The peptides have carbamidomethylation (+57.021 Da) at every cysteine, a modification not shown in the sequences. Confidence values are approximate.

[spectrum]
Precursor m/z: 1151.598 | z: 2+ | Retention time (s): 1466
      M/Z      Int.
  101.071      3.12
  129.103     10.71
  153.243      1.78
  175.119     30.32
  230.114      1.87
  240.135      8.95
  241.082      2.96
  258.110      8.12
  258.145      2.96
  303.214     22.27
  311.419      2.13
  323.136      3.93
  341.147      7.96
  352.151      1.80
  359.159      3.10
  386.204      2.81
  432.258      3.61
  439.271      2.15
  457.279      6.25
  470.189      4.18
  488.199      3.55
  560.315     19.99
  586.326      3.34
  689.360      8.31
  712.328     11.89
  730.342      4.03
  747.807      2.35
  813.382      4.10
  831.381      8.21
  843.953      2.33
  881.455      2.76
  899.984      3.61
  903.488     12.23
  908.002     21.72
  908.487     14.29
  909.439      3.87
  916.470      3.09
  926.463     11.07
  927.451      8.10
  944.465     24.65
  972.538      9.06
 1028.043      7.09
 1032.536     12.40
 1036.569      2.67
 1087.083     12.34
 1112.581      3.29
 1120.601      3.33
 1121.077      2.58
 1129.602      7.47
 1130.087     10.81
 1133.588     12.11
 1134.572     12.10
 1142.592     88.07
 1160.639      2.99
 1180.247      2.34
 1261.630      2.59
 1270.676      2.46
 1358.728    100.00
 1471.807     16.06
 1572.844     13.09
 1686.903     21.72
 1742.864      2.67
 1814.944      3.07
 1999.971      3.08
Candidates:
1) ETQEKNTLPTKETIEQEKR [confident, 99%]
Modified residues: none
Monoisotopic mass: 2301.1812 Da
Backbone bonds with an ion: 16 of 18
Source protein: Thymosin beta-10 (TMSB10, P63313)
Position in protein: 22-40
Marked peaks:
* 175.12 = y1
* 303.21 = y2
* 432.26 = y3
* 560.32 = y4
* 689.36 = y5
* 903.49 = y7
* 1032.54 = y8
* 1160.64 = y9
* 1358.73 = y11
* 1471.81 = y12
* 1572.84 = y13
* 1686.90 = y14
* 843.95 = y14^2
* 908.00 = y15^2
* 972.54 = y16^2
* 1036.57 = y17^2
* 1087.08 = y18^2
* 359.16 = b3
* 488.20 = b4
* 730.34 = b6
* 831.38 = b7
* 944.47 = b8
* 1270.68 = b11
* 1742.86 = b15
* 1999.97 = b17
* 1028.04 = y17-NH3^2
* 341.15 = b3-H2O
* 470.19 = b4-H2O
* 712.33 = b6-H2O
* 813.38 = b7-H2O
* 926.46 = b8-H2O
* 927.45 = b8-NH3
* 916.47 = a8
* 1142.59 = precursor-H2O^2
* 230.11 = internal TQ
* 240.14 = internal EK-H2O
* 258.11 = internal QE
* 258.15 = internal EK
* 386.20 = internal QEK
* 457.28 = internal KNTL
* 101.07 = Imm-Q

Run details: Species sampled: Homo sapiens. Conditions of this sample: material: cell lysate; method: SILAC, Q Exactive; silac pair: MCF-10A vs MCF-7. Fragmentation type: HCD.